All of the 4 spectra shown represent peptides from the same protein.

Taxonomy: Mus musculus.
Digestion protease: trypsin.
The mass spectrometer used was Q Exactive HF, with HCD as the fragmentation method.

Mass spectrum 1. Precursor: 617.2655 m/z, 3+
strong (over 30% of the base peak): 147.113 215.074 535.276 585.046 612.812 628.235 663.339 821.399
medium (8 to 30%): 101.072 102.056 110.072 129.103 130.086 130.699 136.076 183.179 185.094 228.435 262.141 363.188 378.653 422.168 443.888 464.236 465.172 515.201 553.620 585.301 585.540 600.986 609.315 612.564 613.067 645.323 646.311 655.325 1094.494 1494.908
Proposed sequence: PDDHYQSGEGTQATTDK
Estimated confidence: very high, 99%
Interpreted peaks:
- immonium Q, 101.072
- immonium E, 102.056
- immonium H, 110.072
- y1-H2O+, 129.103
- y1-NH3+, 130.086
- immonium Y, 136.076
- y1+, 147.113
- a2+, 185.094
- y2+, 262.141
- y3+, 363.188
- b6++, 378.653
- b7++, 422.168
- y4+, 464.236
- b4+, 465.172
- b9++, 515.201
- y5+, 535.276
- b5+, 628.235
- y6-H2O+, 645.323
- y6-NH3+, 646.311
- y6+, 663.339
- y8+, 821.399
- y11+, 1094.494

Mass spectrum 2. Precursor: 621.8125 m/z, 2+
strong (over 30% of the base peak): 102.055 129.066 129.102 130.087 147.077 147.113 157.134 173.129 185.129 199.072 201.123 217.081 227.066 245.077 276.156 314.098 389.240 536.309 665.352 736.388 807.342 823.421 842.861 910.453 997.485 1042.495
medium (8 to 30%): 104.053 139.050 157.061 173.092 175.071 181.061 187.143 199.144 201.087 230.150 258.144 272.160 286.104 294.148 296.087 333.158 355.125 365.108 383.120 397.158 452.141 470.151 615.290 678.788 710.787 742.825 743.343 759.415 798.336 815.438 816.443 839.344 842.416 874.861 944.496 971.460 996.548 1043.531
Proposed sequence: SLAEVQCHLDK
Estimated confidence: very high, 99%
Interpreted peaks:
- immonium E, 102.055
- y1-H2O+, 129.102
- y1-NH3+, 130.087
- y1+, 147.113
- a2+, 173.129
- b2+, 201.123
- b3+, 272.160
- y5+, 615.290
- y6+, 743.343
- y7+, 842.416
- y8+, 971.460
- y9+, 1042.495

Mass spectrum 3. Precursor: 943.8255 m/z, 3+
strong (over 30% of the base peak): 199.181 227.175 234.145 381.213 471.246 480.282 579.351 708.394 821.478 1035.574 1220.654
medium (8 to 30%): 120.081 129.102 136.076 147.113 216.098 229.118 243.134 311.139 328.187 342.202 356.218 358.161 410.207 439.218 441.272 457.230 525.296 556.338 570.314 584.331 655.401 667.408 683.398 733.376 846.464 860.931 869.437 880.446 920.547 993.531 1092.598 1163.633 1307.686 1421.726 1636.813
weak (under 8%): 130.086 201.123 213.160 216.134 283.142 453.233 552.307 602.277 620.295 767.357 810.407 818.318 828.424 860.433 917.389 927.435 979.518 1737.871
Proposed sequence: LLEDLVYFVTGGTNSGQDVLEVVFSK
Estimated confidence: very high, 99%
Interpreted peaks:
- immonium F, 120.081
- y1-H2O+, 129.102
- y1-NH3+, 130.086
- immonium Y, 136.076
- y1+, 147.113
- a2+, 199.181
- internal VT, 201.123
- internal LV, 213.160
- internal TN, 216.098
- y2-H2O+, 216.134
- b2+, 227.175
- internal DL, 229.118
- y2+, 234.145
- internal LE, 243.134
- internal YF-CO, 283.142
- internal YF, 311.139
- internal DLV, 328.187
- internal VLE, 342.202
- b3+, 356.218
- internal LED, 358.161
- y3+, 381.213
- internal VYF, 410.207
- internal VLEV, 441.272
- b4-H2O+, 453.233
- internal EDLV, 457.230
- b4+, 471.246
- y4+, 480.282
- a5+, 556.338
- y5+, 579.351
- b5+, 584.331
- a6+, 655.401
- b6+, 683.398
- y6+, 708.394
- y16-NH3++, 810.407
- y7+, 821.478
- b7+, 846.464
- y17-H2O++, 860.433
- y17-NH3++, 860.931
- y17++, 869.437
- y8+, 920.547
- b8+, 993.531
- y9+, 1035.574
- b9+, 1092.598
- y10+, 1163.633
- y11+, 1220.654
- b12+, 1307.686
- y13+, 1421.726
- y16+, 1636.813
- y17+, 1737.871

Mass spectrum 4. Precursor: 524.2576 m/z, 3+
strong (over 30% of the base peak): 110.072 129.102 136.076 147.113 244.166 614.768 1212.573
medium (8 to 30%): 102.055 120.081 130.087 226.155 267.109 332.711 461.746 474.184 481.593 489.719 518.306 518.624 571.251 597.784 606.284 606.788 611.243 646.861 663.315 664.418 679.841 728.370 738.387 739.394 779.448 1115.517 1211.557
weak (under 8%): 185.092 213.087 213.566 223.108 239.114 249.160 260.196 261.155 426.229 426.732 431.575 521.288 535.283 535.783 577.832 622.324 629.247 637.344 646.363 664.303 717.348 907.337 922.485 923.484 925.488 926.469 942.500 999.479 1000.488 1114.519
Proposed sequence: HESTSSYN(deam)YRVVK
Estimated confidence: very high, 99%
Interpreted peaks:
- immonium E, 102.055
- immonium H, 110.072
- y1-H2O+, 129.102
- y1-NH3+, 130.087
- immonium Y, 136.076
- y1+, 147.113
- a2+, 239.114
- b2+, 267.109
- y5++, 332.711
- internal YRVV, 518.306
- b6-H2O+, 611.243
- b6+, 629.247
- y5+, 664.418
- y12++, 717.348
- y6+, 779.448
- b8+, 907.337
- y7-NH3+, 925.488
- y7+, 942.500

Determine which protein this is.
Inositol 1,4,5-trisphosphate-gated calcium channel ITPR1 (Itpr1, P11881).